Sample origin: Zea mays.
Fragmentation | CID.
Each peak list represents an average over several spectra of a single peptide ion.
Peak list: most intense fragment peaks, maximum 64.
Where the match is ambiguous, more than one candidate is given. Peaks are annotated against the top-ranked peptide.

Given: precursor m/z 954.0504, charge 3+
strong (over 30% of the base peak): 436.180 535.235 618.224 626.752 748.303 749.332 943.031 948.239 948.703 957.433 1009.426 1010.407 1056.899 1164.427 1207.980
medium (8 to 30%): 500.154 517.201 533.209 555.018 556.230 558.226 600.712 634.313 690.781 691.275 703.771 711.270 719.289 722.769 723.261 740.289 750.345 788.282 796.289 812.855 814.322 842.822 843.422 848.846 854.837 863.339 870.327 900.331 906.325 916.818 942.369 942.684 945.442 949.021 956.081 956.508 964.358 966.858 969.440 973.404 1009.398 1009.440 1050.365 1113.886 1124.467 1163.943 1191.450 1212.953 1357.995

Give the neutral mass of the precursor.
(m/z − 1.00728) × 3 = 2859.129 Da.

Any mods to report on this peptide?
Yep: deamidation on N8 and carbamidomethylation on C24.

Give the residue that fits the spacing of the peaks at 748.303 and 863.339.
The spacing comes out at 115.036. That corresponds to asparagine (N) with deamidation, residue mass 115.027.

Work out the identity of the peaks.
{"436.180": "y3", "533.209": "b5", "535.235": "y4", "618.224": "y10-NH3++", "626.752": "y10++", "634.313": "y5", "690.781": "y11++", "691.275": "y11++ M+1", "719.289": "y12++", "748.303": "b7", "749.332": "y6", "750.345": "y6 M+1", "848.846": "y15++", "863.339": "b8", "1009.440": "y8", "1056.899": "y19++", "1124.467": "y9", "1164.427": "b11", "1207.980": "y22++", "1357.995": "y25-NH3++"}

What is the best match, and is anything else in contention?
QSETSSQN(+0.98)GEDASTGQQDEMDVVC(+57.02)EK
ID confidence: fairly high, 95%

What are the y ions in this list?
y3, y4, y5, y6, y8, y9, y10, y11, y12, y15, y19 and y22.